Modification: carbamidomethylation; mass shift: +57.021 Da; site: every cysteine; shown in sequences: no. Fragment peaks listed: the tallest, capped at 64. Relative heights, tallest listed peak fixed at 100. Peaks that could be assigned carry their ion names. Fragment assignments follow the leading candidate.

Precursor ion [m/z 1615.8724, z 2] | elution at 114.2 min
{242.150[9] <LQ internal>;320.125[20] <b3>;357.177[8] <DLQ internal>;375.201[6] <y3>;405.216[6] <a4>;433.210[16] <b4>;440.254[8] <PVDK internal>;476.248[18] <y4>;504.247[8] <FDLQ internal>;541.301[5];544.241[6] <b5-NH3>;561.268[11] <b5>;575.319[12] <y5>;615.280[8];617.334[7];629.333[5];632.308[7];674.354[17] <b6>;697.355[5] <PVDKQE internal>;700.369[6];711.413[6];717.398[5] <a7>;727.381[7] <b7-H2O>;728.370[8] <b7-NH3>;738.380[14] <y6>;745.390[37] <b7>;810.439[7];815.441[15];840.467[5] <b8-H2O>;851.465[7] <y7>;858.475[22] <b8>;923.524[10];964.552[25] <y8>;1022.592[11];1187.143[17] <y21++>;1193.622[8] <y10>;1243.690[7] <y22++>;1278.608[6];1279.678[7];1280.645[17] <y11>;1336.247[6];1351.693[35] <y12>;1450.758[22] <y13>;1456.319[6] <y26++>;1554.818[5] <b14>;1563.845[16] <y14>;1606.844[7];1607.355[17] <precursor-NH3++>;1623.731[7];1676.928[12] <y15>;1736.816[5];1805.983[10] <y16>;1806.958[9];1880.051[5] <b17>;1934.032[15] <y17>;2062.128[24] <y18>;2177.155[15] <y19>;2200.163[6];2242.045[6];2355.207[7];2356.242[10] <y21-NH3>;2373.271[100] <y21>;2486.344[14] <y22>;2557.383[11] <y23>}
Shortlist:
- GFDLQLALPVDKQELLVASNDLLYVTAER [99%]
Modifications: none
Elemental formula: C146H236N36O46
Calculated monoisotopic mass: 3229.7234 Da
Mass error: +2.1 ppm
Bonds covered: 22 of 28
Order not shown by the fragments: G1-D3, P9-V10, N20-D21, A27-R29

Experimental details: The biological source of the sample is Bombyx mori. Sample conditions: material: whole animal; time: pupa, day 3 post-pupation; stage: pupa. For digestion, trypsin was used. Recorded with HCD fragmentation (instrument: Orbitrap Exploris 480).